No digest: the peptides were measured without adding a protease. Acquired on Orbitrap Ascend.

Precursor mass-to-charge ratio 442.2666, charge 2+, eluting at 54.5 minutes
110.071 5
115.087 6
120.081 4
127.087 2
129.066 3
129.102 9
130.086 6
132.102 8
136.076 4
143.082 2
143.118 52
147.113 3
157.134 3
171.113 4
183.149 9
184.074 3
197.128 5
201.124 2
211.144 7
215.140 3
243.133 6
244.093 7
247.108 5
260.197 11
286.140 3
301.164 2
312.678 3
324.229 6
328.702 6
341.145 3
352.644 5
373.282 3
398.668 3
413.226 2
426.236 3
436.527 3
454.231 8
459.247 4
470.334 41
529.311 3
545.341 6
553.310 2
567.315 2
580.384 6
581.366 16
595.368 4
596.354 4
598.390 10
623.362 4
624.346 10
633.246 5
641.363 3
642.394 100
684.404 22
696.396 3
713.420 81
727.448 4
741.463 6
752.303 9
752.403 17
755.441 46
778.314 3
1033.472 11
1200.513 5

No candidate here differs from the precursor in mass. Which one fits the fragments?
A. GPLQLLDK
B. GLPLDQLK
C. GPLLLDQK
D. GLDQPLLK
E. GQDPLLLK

D, GLDQPLLK.

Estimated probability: 99%
Fragment annotation:
m/z 713.420: y6
m/z 143.118: a2
m/z 470.334: y4
m/z 581.366: y5-NH3
m/z 260.197: y2
m/z 598.390: y5
m/z 129.102: y1-H2O
m/z 454.231: int LDQP
m/z 324.229: int PLL
m/z 130.086: y1-NH3
m/z 171.113: b2
m/z 286.140: b3
m/z 341.145: int DQP
m/z 147.113: y1
m/z 696.396: y6-NH3
m/z 373.282: y3